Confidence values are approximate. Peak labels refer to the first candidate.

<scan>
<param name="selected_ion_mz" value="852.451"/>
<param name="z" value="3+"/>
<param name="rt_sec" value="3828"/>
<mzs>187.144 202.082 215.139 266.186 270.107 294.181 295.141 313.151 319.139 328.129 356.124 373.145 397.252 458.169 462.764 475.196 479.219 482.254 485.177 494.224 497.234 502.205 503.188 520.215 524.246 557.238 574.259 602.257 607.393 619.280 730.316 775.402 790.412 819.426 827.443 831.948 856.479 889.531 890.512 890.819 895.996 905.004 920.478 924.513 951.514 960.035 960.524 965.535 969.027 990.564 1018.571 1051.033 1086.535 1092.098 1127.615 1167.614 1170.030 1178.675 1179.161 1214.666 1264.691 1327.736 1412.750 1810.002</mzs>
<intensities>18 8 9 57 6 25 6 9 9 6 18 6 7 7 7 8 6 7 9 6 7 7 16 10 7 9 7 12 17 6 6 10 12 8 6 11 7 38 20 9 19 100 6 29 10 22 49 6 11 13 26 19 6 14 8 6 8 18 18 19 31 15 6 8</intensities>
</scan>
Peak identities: 202.082 (b2), 270.107 (int PGD), 319.139 (int GNF), 356.124 (b4-NH3), 373.145 (b4), 397.252 (y3), 502.205 (b5-H2O), 503.188 (b5-NH3), 520.215 (b5), 602.257 (b6-NH3), 607.393 (y5), 619.280 (b6), 730.316 (b7-NH3), 856.479 (y16++), 889.531 (y8), 895.996 (y17-H2O++), 905.004 (y17++), 960.035 (y18-H2O++), 960.524 (y18-NH3++), 969.027 (y18++), 990.564 (y9), 1018.571 (y19++), 1092.098 (y20++), 1127.615 (y10), 1214.666 (y11), 1327.736 (y12)
Peptide matches:
1. SNGNFVQPGDLVLSHTPGQPLHIK, almost certain
Monoisotopic mass: 2554.3292 Da; Order not shown by the fragments: S1-N2, G3-N4, G9-V12, P17-Q19, P20-L21, H22-K24

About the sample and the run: Sample species: Mus musculus. Sample conditions: strain: NRAS-mutated mouse melanoma cells; material: cultured melanoma cells; medium: HAM F-12 with 10% fetal bovine serum; extract: anti-ARAF immunoprecipitation, on-bead tryptic digest. Protease used: trypsin. Measured on Q Exactive HF-X (HCD).